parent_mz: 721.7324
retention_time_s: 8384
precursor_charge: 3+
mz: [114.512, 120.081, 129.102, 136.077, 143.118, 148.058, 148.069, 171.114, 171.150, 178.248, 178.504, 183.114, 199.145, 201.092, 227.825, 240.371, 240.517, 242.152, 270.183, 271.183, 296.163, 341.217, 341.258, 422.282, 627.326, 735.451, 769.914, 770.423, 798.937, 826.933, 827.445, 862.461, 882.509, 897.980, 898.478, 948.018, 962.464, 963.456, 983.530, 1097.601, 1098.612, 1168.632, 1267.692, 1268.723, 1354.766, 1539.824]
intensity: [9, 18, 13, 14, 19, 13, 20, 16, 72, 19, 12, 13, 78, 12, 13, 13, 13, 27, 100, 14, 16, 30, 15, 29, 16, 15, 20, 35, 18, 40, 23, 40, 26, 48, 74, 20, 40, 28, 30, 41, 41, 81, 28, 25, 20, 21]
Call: VVAVAAGGPSSVASQFAEIFKK (prob. 0.99)
Mods: none
Chemical formula: C99H159N25O29
Theoretical neutral mass: 2162.1736 Da
Mass error: +0.8 ppm
Matched intensity: 64%
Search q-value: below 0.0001
Protein's organism: Caenorhabditis elegans
Measured neutral mass: 2162.175 Da
Residues the ladder does not order: P9-S11, S14-Q15, A17-I19, F20-K22
Annotated peaks: 270.183 (b_3) | 1168.632 (y_10) | 199.145 (b_2) | 898.478 (y_18^2+ isotope) | 171.150 (a_2) | 897.980 (y_18^2+) | 1098.612 (y_9 isotope) | 1097.601 (y_9) | 862.461 (y_17^2+) | 826.933 (y_16^2+) | 341.217 (internal VAVA) | 422.282 (y_3) | 1267.692 (y_11) | 242.152 (internal AVA) | 882.509 (y_7) | 769.914 (y_14^2+) | 143.118 (internal VA-28) | 120.081 (immonium F) | 171.114 (internal VA) | 735.451 (y_6) | 129.102 (y_1-18)

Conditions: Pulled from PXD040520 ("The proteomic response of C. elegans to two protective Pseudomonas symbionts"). The sample originates from Caenorhabditis elegans. Recorded for this sample: material: whole body; genotype: wild type; treatment: Pseudomonas lurida MYb11; time: 12 h post L4 (young adult); medium: peptone-free medium plates. Digestion enzyme: trypsin. Precursors were fragmented using HCD; instrument: Orbitrap Fusion Lumos.